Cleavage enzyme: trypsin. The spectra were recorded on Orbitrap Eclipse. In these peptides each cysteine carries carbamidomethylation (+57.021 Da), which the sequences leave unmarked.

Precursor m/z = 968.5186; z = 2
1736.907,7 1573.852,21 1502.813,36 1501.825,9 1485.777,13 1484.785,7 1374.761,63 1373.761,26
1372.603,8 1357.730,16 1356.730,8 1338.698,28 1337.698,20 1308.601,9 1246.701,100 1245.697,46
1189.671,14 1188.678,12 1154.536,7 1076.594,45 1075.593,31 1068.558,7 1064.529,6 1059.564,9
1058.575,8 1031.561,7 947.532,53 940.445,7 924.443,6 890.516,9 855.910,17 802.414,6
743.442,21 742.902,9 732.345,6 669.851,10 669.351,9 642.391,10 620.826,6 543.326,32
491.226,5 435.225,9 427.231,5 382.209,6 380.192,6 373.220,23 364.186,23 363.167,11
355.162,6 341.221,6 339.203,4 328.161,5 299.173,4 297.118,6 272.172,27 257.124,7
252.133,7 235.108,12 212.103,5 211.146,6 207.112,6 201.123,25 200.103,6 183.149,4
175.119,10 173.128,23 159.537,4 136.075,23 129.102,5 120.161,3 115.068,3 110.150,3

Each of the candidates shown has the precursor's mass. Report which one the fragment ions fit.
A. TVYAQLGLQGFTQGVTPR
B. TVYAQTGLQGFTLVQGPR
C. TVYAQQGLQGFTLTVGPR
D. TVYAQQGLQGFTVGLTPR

Choice D, TVYAQQGLQGFTVGLTPR. Ion types: b and y; matched: 9 for A, 7 for B, 14 for C and 16 for D.

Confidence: 99%
Fragment ions:
136.075: Imm-Y
173.128: a2
175.119: y1
200.103: int. AQ
201.123: b2
207.112: int. YA-CO
235.108: int. YA
257.124: int. QQ
272.172: y2
299.173: int. QGL
328.161: int. AQQ
363.167: int. YAQ
364.186: b3
373.220: y3
427.231: int. QQGL
435.225: b4
491.226: int. YAQQ
543.326: y5
642.391: y6
742.902: y14-NH3^2
743.442: y7
890.516: y8
947.532: y9
1058.575: y10-NH3
1075.593: y10
1188.678: y11
1189.671: y11 iso1
1245.697: y12
1356.730: y13-NH3
1373.761: y13
1484.785: y14-NH3
1501.825: y14